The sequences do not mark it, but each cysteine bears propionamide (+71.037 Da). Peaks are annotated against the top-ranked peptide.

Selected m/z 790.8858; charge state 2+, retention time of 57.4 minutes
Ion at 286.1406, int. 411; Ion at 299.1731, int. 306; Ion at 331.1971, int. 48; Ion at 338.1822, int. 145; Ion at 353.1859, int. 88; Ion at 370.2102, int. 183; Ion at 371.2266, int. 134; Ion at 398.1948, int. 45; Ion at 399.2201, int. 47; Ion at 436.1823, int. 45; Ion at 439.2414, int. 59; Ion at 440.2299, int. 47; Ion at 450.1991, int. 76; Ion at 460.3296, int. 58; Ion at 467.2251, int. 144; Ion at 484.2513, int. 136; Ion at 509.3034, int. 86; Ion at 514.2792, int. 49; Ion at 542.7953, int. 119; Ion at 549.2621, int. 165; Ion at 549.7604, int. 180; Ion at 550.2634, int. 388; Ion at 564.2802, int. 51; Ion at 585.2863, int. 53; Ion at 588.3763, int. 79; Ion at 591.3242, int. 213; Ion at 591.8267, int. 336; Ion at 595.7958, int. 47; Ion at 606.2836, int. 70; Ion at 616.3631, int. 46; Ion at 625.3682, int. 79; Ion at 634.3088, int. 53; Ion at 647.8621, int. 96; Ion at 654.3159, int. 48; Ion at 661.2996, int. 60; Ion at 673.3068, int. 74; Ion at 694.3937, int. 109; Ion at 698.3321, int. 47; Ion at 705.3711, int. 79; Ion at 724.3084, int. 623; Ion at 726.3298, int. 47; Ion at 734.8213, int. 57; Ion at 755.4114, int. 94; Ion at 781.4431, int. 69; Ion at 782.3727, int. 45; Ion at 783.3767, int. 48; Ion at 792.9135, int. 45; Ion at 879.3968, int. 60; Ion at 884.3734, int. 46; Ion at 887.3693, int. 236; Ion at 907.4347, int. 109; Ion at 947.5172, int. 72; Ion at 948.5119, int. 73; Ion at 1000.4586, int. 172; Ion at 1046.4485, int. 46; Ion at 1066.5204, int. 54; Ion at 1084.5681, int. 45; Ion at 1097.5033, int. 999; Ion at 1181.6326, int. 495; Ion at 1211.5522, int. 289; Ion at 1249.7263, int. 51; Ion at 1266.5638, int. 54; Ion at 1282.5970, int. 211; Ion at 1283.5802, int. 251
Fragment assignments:
ion	m/z
y2 +YR	338.1822
y4 +PD	550.2634
y5 +C	724.3084
y6 +Y	887.3693
y7 +L	1000.4586
y8 +P	1097.5033
y8^2	549.2621
y9 +N	1211.5522
y9^2	606.2836
y10 +A	1282.5970
y11^2 +L	698.3321
b3 +NAL	299.1731
b4 +A	370.2102
b5 +N	484.2513
b7 +PL	694.3937
y3-NH3	436.1823
b4-NH3	353.1859
b5-NH3	467.2251
b6-NH3	564.2802
precursor-NH3^2	782.3727
y8^2+i	549.7604
Possible peptides:
  NALANPLYCPDYR	99%
Formula: C70H105N19O21S; Calculated mass: 1579.7453 Da; Error: +7.4 ppm; Matched intensity: 53%; Cleavages seen: 9 of 12; Protein's organism: Homo sapiens; Measured neutral mass: 1579.757 Da; Residues whose order the peaks leave open: N1-A2, P10-D11, Y12-R13

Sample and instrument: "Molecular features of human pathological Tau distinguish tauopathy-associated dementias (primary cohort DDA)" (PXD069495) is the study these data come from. The sample is from Homo sapiens. Recorded for this sample: material: cerebral cortex; clinical group: Alzheimer disease; extract: sarkosyl-insoluble fraction. The peptides result from digestion with trypsin. Recorded on timsTOF Pro.